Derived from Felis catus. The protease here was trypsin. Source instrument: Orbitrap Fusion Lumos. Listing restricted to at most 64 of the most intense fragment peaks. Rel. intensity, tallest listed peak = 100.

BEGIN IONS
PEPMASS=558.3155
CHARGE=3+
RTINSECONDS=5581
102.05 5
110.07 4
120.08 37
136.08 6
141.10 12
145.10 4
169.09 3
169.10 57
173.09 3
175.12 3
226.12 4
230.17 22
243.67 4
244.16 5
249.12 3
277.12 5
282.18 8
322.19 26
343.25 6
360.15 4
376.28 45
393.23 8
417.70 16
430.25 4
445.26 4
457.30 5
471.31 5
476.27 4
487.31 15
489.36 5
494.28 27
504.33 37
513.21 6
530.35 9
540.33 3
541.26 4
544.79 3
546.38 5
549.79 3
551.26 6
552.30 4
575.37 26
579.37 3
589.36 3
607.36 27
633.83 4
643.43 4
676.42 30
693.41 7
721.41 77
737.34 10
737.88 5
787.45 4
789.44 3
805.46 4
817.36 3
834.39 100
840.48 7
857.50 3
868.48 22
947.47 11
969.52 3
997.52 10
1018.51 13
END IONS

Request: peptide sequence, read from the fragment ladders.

Precursor at m/z 558.3155 and 3+, hence neutral mass 1671.925 Da.

y-ion series, C-terminus onward, starting at 19.018 (water plus a proton):
y1 376.28: +357.26 = K(+229.16)
y2 504.33: +128.05 = Q
y3 575.37: +71.04 = A
y4 676.42: +101.05 = T
y5 805.46: +129.04 = E
Step from the final y ion to the whole peptide (MH+): 867.47 = residues left unassigned

In the b series, reading runs from the N-terminus and begins at a proton (1.007):
b1 393.23: +392.22 = Y with the terminal +229.16
b2 494.28: +101.05 = T
b3 607.36: +113.08 = L/I
b4 721.41: +114.05 = N
b5 868.48: +147.07 = F
b6 997.52: +129.04 = E

The spectrum is assigned to [+229.1629]-YTLNFETAQK[+229.1629], calculated mass 1671.924 Da. Telling L from I takes more than these masses.

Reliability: near certain, 99%
Ion assignments: 102.05 is immonium E; 120.08 is immonium F; 136.08 is immonium Y; 145.10 is TA-CO internal; 173.09 is TA internal; 230.17 is tag ion; 244.16 is y2-NH3 2+; 249.12 is FE-CO internal; 277.12 is FE internal; 376.28 is y1; 393.23 is b1; 476.27 is b2-H2O; 487.31 is y2-NH3; 494.28 is b2; 504.33 is y2; 575.37 is y3; 579.37 is a3; 589.36 is b3-H2O; 607.36 is b3; 676.42 is y4; 693.41 is a4; 721.41 is b4; 787.45 is y5-H2O; 805.46 is y5; 840.48 is a5; 868.48 is b5; 969.52 is a6; 997.52 is b6